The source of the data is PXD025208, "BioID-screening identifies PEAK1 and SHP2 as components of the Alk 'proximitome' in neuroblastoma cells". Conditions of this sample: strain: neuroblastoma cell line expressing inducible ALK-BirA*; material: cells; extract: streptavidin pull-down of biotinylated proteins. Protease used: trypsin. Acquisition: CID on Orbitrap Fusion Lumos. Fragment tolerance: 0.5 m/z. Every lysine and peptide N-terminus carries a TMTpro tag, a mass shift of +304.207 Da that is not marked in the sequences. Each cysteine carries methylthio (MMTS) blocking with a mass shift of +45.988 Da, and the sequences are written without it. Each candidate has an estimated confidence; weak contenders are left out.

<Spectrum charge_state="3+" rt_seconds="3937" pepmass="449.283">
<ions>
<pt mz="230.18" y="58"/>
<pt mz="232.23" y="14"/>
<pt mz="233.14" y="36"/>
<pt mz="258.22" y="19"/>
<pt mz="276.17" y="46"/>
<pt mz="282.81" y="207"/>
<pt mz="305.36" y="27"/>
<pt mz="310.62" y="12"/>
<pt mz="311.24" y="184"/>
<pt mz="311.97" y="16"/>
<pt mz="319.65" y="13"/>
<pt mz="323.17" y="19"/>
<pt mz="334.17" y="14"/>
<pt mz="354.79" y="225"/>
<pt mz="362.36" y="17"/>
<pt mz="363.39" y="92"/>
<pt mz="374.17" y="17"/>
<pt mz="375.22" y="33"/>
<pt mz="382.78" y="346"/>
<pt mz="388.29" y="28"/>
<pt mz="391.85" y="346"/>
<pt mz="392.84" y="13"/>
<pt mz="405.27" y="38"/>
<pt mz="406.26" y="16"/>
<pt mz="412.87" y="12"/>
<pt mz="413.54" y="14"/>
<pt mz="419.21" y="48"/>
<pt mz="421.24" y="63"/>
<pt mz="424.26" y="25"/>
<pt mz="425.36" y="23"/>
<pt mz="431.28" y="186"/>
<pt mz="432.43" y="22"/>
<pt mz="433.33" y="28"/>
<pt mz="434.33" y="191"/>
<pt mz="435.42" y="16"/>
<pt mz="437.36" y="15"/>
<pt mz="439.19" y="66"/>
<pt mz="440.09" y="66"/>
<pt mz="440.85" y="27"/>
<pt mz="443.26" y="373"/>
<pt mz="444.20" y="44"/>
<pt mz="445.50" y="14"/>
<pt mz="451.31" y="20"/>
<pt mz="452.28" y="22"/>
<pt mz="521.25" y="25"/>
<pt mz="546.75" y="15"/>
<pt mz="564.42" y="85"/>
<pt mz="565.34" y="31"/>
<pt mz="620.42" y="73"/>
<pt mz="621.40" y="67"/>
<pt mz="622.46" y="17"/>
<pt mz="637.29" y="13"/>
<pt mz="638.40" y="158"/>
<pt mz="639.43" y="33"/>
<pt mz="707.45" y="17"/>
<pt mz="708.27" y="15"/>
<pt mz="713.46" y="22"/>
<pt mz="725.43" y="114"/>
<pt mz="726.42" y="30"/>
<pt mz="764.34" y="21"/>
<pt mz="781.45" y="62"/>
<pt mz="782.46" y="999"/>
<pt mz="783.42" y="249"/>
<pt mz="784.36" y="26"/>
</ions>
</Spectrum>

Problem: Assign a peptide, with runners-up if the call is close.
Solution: FSVSGLK
Certainty: 98%

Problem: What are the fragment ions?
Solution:
451.31	y1
564.42	y2
282.81	y2²⁺
311.24	y3²⁺
354.79	y4²⁺
452.28	b1
638.40	b3
725.43	b4
363.39	b4²⁺
782.46	b5
391.85	b5²⁺
433.33	y1-H2O
434.33	y1-NH3
620.42	b3-H2O
382.78	b5-H2O²⁺
424.26	a1
443.26	parent-H2O³⁺
435.42	y1-NH3 13C
565.34	y2 13C
639.43	b3 13C
726.42	b4 13C
783.42	b5 13C

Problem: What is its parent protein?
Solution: Ganglioside-induced differentiation-associated protein 2 (GDAP2, Q9NXN4), residues 443 to 449; the same sequence is also encoded elsewhere (other genes: 1).

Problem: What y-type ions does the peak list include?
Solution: y1, y2, y3 and y4.